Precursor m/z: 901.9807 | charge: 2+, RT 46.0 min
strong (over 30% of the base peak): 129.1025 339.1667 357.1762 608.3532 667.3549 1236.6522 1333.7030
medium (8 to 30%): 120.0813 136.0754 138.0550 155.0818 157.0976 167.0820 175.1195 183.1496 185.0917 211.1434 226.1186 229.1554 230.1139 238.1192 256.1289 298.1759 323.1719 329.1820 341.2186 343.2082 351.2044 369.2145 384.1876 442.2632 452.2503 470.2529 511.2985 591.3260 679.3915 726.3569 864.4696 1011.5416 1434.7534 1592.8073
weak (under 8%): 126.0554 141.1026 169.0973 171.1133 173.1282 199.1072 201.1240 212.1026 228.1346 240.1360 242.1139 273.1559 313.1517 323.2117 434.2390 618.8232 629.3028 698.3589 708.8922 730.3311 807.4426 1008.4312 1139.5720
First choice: IPSATPPQFGQAPPAPAR (very strong)
Modifications: none | Formula: C82H127N23O23 | Theoretical neutral mass: 1801.9475 Da | Mass error: -0.4 ppm | Bond coverage: 13 of 17 | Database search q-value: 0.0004
Peak identities:
immonium F: 120.08
int. AP-CO: 141.10
int. PS-CO: 157.10
int. PS-H2O: 167.08
int. AP: 169.10
int. TP-CO: 171.11
y1: 175.12
a2: 183.15
int. PS: 185.09
int. TP: 199.11
b2: 211.14
int. PQ: 226.12
int. PSA-H2O: 238.12
int. APA: 240.14
int. PSA: 256.13
b3: 298.18
int. PPQ: 323.17
a4: 341.22
y3: 343.21
b4-H2O: 351.20
int. PSAT: 357.18
b4: 369.21
int. PPAPA: 434.24
b5-H2O: 452.25
y5: 511.30
y6-NH3: 591.33
y6: 608.35
y12++: 618.82
int. PQFGQA: 629.30
y13++: 667.35
y7: 679.39
y8: 807.44
y9: 864.47
y10: 1011.54
y12: 1236.65
y13: 1333.70
y14: 1434.75
y16: 1592.81

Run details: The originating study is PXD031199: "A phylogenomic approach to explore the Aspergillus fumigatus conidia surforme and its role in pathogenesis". Sample details: material: conidial surface peptides (trypsin shaving); medium: potato dextrose agar. Protein digestion was performed with trypsin. Source instrument: Q Exactive HF.